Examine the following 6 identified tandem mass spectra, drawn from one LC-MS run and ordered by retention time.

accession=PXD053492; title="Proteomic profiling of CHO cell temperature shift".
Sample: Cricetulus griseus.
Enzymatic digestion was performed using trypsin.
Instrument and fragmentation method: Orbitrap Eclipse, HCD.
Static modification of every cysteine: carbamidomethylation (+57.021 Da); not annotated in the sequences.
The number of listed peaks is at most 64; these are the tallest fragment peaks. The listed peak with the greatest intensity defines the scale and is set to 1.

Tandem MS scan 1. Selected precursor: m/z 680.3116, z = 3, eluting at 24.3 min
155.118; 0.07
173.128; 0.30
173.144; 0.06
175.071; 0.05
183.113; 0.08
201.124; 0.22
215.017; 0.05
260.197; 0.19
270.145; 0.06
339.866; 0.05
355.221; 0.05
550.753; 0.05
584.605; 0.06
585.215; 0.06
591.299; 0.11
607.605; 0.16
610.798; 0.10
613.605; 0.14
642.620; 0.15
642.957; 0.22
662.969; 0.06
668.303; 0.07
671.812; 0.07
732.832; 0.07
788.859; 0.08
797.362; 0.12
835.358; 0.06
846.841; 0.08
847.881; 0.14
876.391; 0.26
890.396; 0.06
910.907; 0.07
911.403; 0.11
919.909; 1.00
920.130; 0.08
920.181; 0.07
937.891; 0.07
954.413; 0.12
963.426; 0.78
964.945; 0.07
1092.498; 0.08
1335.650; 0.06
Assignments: y2 260.197, y5 591.299, y7 835.358, y9 1092.498, y10^2+ 610.798, y11 1335.650, y12^2+ 732.832, y13^2+ 797.362, y14^2+ 847.881, y15^2+ 876.391, y16^2+ 919.909, y16^3+ 613.605, y17^2+ 963.426, y17^3+ 642.620, b2 201.124, y13-17^2+ 788.859, y16-18^2+ 910.907, y16-17^2+ 911.403, y17-18^2+ 954.413, b2-18 183.113, b3-18 270.145, a2 173.128, internal-SS 175.071, y17^3+ M+1 642.957
Peptide call: LSSGTEEDKKEEDSDEIK, 99%

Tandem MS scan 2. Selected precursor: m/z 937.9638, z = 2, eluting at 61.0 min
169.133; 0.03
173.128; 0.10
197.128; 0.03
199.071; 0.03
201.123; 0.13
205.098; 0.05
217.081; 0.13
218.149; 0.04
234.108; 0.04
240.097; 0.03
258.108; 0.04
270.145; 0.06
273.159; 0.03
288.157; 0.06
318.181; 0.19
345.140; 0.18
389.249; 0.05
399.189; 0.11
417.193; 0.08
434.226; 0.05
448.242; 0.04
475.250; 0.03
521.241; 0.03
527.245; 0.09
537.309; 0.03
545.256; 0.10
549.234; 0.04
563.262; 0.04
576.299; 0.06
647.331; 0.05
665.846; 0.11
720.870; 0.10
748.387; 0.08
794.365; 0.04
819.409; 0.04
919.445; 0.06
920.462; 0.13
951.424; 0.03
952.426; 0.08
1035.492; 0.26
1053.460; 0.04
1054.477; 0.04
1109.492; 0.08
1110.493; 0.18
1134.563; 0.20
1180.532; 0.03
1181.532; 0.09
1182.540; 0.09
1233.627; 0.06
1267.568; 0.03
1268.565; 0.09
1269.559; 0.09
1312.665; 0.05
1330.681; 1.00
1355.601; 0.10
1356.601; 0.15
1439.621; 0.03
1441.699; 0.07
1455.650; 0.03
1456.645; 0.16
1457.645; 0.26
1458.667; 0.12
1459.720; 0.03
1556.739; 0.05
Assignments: y2 218.149, y4 475.250, y5 576.299, y6 647.331, y7 748.387, y8 819.409, y9 920.462, y10 1035.492, y11 1134.563, y12 1233.627, y13 1330.681, y13^2+ 665.846, b2 201.123, b3 288.157, b4 417.193, b5 545.256, y13-18 1312.665, y14-17 1441.699, y14-18^2+ 720.870, b3-18 270.145, b4-18 399.189, b5-18 527.245, a2 173.128, internal-PV-28 169.133, internal-PV 197.128, internal-SE-18 199.071, internal-SE 217.081, internal-EQ-18 240.097, internal-EQ 258.108, internal-SEQ 345.140
Peptide call: SLSEQPVVDTATATEQAK, 99%
Apparently also in the isolation window: FGIVTSSAGTGTTEDTEAK (2+), giving b2 205.098, b3 318.181, y4 448.242, y5 563.262, y9 951.424, y11 1109.492, y12 1180.532, y13 1267.568, y15 1455.650

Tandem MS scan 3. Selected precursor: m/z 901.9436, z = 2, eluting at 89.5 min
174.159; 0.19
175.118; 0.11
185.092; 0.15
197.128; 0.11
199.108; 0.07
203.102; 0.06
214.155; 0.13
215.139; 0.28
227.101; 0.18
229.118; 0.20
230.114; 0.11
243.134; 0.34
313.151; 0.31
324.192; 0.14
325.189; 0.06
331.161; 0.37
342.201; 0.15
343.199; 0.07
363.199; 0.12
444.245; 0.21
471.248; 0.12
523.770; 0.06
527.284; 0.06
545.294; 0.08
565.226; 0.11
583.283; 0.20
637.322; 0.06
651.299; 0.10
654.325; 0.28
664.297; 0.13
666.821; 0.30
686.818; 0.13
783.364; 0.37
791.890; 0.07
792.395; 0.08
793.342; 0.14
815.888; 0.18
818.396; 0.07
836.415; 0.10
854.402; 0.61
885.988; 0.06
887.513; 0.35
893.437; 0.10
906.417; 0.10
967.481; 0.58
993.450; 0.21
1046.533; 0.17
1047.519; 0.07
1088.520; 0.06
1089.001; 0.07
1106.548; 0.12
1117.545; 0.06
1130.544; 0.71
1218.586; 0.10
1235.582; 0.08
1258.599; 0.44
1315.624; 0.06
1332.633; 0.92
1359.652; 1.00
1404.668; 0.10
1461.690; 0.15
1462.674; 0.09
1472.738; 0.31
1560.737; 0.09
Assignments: y1 175.118, y3 363.199, y5 583.283, y6 654.325, y7 783.364, y8 854.402, y9 967.481, y10 1130.544, y11 1258.599, y12 1359.652, y13 1472.738, b2 203.102, b3 331.161, b4 444.245, b5 545.294, b7 836.415, y14-18^2+ 791.890, y14-17^2+ 792.395, b2-18 185.092, b3-18 313.151, b5-18 527.284, b7-18 818.396, parent-17^2+ 893.437, internal-IT-18 197.128, internal-IT 215.139, internal-TQ 230.114, internal-TQI-18 325.189, internal-TQI 343.199
Peptide call: TTQITQYLAEAGYTSR, 99%

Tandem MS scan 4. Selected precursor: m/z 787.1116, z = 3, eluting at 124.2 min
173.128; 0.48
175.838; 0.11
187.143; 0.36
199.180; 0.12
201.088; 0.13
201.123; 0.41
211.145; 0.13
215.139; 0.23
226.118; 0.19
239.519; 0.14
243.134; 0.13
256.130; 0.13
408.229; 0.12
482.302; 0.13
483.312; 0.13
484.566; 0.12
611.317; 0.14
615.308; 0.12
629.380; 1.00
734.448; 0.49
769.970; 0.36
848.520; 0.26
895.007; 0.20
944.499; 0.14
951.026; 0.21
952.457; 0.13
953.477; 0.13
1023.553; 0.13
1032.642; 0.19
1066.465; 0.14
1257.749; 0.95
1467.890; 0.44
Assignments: y7 848.520, y9 1032.642, y11 1257.749, y11^2+ 629.380, y13 1467.890, y13^2+ 734.448, y14^2+ 769.970, y16^2+ 895.007, y18^2+ 1023.553, b2 201.123, a2 173.128, internal-PL 211.145, internal-IE-28 215.139, internal-PQ 226.118, internal-IE 243.134, internal-SAP 256.130
Peptide call: SLIEQYSAPLPQAIFLELAKK, 90%

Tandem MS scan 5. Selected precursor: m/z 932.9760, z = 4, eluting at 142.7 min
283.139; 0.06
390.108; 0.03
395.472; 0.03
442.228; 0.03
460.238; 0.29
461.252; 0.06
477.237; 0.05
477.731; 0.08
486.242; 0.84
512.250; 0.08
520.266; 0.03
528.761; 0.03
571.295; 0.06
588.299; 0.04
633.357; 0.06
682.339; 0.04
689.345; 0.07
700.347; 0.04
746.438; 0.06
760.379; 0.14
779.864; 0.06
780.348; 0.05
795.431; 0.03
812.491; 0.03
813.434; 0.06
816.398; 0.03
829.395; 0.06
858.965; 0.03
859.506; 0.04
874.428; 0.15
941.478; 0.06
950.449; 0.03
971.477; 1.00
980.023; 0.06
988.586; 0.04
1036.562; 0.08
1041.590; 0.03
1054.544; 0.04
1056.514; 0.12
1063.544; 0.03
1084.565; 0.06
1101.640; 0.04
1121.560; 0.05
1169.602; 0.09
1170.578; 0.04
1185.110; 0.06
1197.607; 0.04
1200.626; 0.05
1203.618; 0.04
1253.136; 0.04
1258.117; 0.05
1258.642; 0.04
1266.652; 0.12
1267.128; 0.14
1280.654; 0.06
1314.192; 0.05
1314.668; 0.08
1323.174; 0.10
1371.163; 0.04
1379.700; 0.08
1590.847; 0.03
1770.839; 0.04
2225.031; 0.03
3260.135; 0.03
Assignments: y4 460.238, y5 588.299, y6 689.345, y7 760.379, y8 874.428, y9 971.477, y9^2+ 486.242, y10 1084.565, y15^2+ 858.965, y17^2+ 980.023, y18^2+ 1036.562, y21^2+ 1200.626, y22^2+ 1280.654, b6 700.347, b7 813.434, b8 941.478, b9 1056.514, b9^2+ 528.761, b10 1169.602, b13^2+ 779.864, b14^2+ 829.395, b15 1770.839, b16^2+ 950.449, b18^2+ 1063.544, b20^2+ 1185.110, b21^2+ 1266.652, b22^2+ 1323.174, b23^2+ 1379.700, y4-18 442.228, y9-18^2+ 477.237, y9-17^2+ 477.731, b6-18 682.339, b7-18 795.431, b18-18^2+ 1054.544, b21-17^2+ 1258.117, b22-18^2+ 1314.192, b22-17^2+ 1314.668, internal-PNA 283.139, internal-CND 390.108
Peptide call: EKIEAELQDICNDVLELLDKYLIPNATQPESK, 99%

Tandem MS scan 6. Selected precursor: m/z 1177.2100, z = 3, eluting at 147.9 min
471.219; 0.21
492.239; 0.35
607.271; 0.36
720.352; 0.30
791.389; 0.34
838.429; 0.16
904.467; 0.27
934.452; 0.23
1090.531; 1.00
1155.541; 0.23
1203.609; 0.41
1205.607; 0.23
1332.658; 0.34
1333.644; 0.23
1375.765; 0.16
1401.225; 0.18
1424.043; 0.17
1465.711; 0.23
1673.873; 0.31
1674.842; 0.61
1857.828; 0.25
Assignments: y3 492.239, y4 607.271, y5 720.352, y6 791.389, y7 904.467, y9 1090.531, y10 1203.609, y11 1332.658, b8 934.452
Peptide call: LTEADLQYGYGGVDMNEPLMEIGELALDMWR, 90%